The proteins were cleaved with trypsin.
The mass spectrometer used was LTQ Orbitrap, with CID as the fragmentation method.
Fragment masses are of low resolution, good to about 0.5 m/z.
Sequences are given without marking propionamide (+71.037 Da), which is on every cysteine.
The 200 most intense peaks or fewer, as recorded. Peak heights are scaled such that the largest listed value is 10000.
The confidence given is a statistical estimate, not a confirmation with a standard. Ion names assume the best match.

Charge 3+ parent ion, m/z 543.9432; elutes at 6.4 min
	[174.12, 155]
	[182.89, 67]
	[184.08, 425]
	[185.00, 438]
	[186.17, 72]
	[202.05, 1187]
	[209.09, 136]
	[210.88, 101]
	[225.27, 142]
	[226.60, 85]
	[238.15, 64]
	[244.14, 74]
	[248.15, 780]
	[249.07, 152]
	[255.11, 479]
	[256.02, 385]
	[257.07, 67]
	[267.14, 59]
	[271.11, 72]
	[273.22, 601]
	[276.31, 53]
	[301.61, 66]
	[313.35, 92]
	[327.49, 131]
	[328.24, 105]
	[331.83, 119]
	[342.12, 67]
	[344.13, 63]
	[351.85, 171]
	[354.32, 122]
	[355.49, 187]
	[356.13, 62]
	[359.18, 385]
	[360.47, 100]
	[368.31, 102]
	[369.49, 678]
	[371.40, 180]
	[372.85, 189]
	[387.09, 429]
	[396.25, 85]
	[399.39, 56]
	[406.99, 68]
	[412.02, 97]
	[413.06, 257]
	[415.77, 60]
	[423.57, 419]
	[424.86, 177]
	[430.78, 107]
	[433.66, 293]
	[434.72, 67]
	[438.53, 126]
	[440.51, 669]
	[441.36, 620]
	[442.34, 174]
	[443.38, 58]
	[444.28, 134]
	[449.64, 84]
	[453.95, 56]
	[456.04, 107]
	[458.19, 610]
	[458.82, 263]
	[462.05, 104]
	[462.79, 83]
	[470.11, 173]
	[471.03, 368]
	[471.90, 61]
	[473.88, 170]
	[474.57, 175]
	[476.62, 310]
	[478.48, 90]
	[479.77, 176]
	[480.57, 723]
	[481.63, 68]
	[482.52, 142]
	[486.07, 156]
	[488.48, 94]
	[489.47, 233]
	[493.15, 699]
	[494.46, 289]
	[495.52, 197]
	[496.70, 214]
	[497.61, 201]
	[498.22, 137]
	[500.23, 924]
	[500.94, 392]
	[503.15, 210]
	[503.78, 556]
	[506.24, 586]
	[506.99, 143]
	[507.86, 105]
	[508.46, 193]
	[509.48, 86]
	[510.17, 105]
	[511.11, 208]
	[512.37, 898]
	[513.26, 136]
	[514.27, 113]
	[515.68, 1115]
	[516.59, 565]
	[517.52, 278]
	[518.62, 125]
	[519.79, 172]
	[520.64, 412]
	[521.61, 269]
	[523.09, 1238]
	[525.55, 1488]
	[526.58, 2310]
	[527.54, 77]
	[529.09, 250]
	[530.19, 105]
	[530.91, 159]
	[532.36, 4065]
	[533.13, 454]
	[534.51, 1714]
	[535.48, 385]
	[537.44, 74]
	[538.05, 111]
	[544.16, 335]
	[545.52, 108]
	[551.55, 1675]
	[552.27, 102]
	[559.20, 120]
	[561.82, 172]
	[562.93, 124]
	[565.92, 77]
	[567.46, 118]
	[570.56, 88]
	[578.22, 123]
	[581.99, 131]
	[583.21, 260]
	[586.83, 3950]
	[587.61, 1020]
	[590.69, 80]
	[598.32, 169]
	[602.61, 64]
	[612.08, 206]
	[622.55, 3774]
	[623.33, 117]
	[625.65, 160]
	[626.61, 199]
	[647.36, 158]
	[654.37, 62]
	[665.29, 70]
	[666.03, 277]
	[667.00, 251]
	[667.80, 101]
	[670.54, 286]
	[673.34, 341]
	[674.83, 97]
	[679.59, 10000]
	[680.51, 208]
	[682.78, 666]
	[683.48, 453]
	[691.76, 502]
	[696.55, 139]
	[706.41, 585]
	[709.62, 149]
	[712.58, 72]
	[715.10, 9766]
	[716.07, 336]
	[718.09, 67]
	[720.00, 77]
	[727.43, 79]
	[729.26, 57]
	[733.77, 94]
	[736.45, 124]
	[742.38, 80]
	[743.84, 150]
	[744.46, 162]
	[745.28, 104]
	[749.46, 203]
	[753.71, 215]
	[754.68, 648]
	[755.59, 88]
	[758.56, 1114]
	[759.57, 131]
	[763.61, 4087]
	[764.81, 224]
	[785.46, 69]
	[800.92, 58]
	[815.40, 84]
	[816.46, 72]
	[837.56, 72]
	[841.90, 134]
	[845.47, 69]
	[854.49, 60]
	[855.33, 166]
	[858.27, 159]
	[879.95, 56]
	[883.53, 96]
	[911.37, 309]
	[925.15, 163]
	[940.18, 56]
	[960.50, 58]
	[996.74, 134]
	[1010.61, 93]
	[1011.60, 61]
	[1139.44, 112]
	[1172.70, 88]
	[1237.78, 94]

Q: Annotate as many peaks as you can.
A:
y2: 248.15
y6: 673.34
y10^2: 515.68
y11^2: 551.55
y12^2: 586.83
y13^2: 622.55
y14^2: 679.59
y15^2: 715.10
y16^2: 758.56
b2: 202.05
b3: 273.22
b4: 387.09
b5: 458.19
b2-H2O: 184.08
b3-H2O: 255.11
b6-NH3: 512.37
b7-NH3: 583.21
b6-NH3+i: 513.26

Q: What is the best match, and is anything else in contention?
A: NSANAAAANTAAKPETK
Estimated probability: 0.99

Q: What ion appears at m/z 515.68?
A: m/z: 515.68 | Ion: y10^2 | Description: the last 10 residues (ANTAAKPETK), charge 2+

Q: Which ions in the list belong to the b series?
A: b2, b3, b4 and b5.

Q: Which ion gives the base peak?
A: The peak at m/z 679.59 comes from y14^2, that is, the last 14 residues (NAAAANTAAKPETK), charge 2+.